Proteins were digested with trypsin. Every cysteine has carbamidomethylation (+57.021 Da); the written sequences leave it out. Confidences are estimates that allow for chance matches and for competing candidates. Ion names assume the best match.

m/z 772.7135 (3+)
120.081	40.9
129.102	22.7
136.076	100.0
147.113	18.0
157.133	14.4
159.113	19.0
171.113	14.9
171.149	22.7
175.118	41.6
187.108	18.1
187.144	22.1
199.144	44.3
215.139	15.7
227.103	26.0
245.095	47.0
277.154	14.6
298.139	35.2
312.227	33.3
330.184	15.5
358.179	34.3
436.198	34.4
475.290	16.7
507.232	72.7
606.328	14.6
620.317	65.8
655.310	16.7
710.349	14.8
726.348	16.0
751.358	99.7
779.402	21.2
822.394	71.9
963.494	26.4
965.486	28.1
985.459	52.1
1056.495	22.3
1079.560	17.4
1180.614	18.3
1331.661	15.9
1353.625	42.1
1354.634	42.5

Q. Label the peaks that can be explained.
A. y1 = 175.118; y3 = 436.198; y4 = 507.232; y5 = 620.317; y6 = 751.358; y7 = 822.394; y8 = 985.459; y9 = 1056.495; y12 = 1353.625; b2 = 199.144; b3 = 312.227; b4 = 475.290; b5 = 606.328; b8 = 963.494; b12 = 1331.661; a2 = 171.149; internal-PE = 227.103; internal-PM(+15.99) = 245.095; internal-LY = 277.154; internal-PEA = 298.139; internal-PM(+15.99)I = 358.179; internal-PM(+15.99)IPEA = 655.310; imm. Y = 136.076; y12+i = 1354.634

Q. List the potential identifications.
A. VVLYMPM(+15.99)IPEAAYAMLACTR
Confidence: 90%
Could also be: VVLYM(+15.99)PMIPEAAYAMLACTR (5%)

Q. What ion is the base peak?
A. m/z 136.076 is labelled imm. Y, which refers to the immonium ion of tyrosine.